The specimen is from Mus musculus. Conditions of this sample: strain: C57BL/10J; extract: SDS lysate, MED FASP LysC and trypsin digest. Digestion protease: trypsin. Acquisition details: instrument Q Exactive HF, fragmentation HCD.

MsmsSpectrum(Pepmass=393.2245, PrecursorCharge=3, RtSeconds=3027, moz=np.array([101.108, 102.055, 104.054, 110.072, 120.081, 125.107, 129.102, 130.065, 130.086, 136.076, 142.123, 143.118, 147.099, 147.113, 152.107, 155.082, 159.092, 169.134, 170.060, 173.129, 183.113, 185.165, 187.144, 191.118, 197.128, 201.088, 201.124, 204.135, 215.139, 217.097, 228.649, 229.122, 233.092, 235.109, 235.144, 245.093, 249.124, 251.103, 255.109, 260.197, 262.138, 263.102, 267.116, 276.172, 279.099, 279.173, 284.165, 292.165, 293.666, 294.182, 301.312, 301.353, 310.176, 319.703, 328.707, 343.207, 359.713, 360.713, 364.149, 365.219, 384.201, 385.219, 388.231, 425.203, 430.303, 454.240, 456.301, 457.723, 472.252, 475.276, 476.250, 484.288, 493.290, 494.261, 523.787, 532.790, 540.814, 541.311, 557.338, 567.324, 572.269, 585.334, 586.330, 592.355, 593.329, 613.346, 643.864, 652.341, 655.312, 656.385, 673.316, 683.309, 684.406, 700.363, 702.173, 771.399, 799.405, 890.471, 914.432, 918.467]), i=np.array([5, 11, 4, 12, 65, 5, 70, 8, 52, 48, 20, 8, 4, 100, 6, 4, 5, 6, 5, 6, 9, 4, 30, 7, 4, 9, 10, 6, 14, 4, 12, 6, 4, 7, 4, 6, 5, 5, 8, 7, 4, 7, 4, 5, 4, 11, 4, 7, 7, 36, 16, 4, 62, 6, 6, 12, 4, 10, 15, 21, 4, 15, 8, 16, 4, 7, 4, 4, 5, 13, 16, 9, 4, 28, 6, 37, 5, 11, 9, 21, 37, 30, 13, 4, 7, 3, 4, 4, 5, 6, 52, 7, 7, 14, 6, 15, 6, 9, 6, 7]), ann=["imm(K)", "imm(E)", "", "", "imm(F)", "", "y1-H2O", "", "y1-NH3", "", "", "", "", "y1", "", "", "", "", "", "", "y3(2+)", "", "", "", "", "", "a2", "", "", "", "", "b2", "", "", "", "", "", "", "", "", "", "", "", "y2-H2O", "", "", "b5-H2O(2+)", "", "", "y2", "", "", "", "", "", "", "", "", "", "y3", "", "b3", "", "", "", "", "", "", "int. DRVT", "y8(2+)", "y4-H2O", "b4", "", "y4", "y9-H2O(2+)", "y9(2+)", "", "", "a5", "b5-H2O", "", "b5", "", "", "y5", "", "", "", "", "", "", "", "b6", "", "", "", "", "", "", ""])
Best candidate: LDRVTVEAFK 99%
Modifications: none
Share of listed intensity explained: 45%
Bond coverage: 9 of 9
Protein match: Proteasome assembly chaperone 1 (Psmg1, Q9JK23)
Location: 243-252
Species: Mus musculus
Order taken from the database: none